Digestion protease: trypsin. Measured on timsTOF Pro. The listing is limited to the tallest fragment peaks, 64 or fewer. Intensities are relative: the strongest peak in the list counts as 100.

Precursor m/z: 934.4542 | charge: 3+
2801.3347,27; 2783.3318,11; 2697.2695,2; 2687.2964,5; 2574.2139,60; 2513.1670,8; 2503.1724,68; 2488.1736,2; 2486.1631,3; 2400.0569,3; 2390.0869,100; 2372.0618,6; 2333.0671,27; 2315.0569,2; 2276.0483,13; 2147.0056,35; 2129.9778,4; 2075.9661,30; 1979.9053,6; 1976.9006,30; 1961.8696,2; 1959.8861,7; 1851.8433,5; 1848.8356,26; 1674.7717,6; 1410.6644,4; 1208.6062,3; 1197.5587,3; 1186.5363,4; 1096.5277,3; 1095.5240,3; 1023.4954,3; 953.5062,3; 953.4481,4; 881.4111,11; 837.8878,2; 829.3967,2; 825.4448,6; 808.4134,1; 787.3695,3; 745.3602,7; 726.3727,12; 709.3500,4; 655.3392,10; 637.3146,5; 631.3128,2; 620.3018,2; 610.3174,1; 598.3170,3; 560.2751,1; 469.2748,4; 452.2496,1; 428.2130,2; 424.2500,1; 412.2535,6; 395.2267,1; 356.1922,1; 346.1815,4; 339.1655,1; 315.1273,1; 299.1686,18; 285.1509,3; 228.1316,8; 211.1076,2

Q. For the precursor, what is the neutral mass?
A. A neutral mass of 2800.341 Da follows from (m/z − 1.00728) × 3.

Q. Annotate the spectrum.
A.
ion	m/z
y3+	346.1815
y5+	560.2751
y6+	631.3128
y7+	745.3602
y9+	953.4481
y11+	1095.5240
y12+	1208.6062
y14+	1410.6644
y15++	787.3695
y16+	1674.7717
y16++	837.8878
y17++	881.4111
y18+	1848.8356
y19+	1976.9006
y20+	2075.9661
y21+	2147.0056
y22+	2276.0483
y23+	2333.0671
y24+	2390.0869
y25+	2503.1724
y26+	2574.2139
y27+	2687.2964
b2+	228.1316
b3+	299.1686
b4+	412.2535
b5+	469.2748
b7+	655.3392
b8+	726.3727
b9+	825.4448
b10+	953.5062
b26+	2513.1670
y19-NH3+	1959.8861
y21-NH3+	2129.9778
y23-H2O+	2315.0569
y24-H2O+	2372.0618
y24-H2O++	1186.5363
y25-NH3+	2486.1631
b2-NH3+	211.1076
b4-NH3+	395.2267
b5-NH3+	452.2496
b8-NH3+	709.3500
b9-NH3+	808.4134
b11-NH3+	1023.4954
prec+	2801.3347
int. GGEA	315.1273
int. EAVQ	428.2130
y11+ isotope	1096.5277

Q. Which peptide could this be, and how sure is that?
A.
#1 NLALGGEAVQSSTYSDLAAAHNAVDGNR (confidence 99%)